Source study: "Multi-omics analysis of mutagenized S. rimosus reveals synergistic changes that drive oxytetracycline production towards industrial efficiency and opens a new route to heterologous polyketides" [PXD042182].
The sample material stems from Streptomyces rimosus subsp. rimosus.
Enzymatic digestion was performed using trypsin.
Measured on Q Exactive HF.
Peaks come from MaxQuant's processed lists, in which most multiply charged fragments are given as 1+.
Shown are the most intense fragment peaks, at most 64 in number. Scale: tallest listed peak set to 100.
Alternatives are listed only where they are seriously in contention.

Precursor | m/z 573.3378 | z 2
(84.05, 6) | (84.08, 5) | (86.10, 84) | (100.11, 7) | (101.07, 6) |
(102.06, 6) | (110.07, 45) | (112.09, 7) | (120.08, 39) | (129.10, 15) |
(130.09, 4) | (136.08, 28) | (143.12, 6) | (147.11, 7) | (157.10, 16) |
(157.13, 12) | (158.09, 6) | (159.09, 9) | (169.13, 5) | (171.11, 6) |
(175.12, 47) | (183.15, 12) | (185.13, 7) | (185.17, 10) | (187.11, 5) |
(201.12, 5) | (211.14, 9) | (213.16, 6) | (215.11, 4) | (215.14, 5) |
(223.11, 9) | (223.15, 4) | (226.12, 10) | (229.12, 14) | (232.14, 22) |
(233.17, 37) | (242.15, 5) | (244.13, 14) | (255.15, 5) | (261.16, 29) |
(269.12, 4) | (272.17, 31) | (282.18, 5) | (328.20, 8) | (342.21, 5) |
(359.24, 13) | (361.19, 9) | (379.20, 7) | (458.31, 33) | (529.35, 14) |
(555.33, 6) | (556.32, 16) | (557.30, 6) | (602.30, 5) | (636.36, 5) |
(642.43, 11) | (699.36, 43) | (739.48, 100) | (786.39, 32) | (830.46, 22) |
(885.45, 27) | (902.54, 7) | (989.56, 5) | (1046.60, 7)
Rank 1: VGSYPLAVLAR (99%)
Mods: none
Theoretical neutral mass: 1144.6604 Da
Precursor error: +0.5 ppm
Intensity explained: 49%
Bonds covered: 9 of 10
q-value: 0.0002
Source protein: Methylthioribose-1-phosphate isomerase (mtnA, A0ABY3Z553)
Species: Streptomyces rimosus
Precursor neutral mass: 1144.661 Da
Annotated peaks:
* 86.10 = imm(L/I)
* 112.09 = imm(R-NH3)
* 129.10 = a2
* 136.08 = imm(Y)
* 143.12 = internal AV-CO
* 157.10 = b2
* 157.13 = internal LA-CO
* 158.09 = y1-NH3
* 171.11 = internal AV
* 175.12 = y1
* 183.15 = internal PL-CO
* 185.13 = internal LA
* 185.17 = internal VL-CO
* 211.14 = internal PL
* 213.16 = internal VL
* 226.12 = b3-H2O
* 244.13 = b3
* 282.18 = internal PLA
* 359.24 = y3
* 458.31 = y4
* 529.35 = y5
* 642.43 = y6
* 739.48 = y7
* 902.54 = y8
* 1046.60 = y10